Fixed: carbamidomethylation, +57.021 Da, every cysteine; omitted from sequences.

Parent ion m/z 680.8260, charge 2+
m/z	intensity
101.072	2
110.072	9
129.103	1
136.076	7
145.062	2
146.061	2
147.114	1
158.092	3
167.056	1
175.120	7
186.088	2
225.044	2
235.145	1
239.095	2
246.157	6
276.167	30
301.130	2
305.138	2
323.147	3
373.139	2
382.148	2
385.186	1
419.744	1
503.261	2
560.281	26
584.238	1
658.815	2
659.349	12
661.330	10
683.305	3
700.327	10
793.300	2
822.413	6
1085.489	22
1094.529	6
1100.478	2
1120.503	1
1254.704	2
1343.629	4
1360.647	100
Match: [Formyl]-RAETVDGVNDTR [35%]; else none of these [65%]
Ion assignments: p = 1360.65 | y2 = 276.17 | b10 = 1085.49 | b6 = 700.33 | y6 = 661.33 | y1 = 175.12 | y1-NH3 = 158.09 | b6-NH3 = 683.31 | b3 = 385.19

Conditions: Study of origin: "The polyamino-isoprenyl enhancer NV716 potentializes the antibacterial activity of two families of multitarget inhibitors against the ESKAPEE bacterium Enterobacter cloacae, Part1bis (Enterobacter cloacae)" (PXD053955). Organism of origin: Enterobacter cloacae. Sample details: strain: ATCC 23355; material: cell lysate; extract: streptavidin enrichment of click-labelled proteins. The protein sample was treated with trypsin for digestion. The experiment used Q Exactive Plus as its mass spectrometer. The peak lists were processed by MaxQuant, which moves fragments of known charge to their 1+ m/z.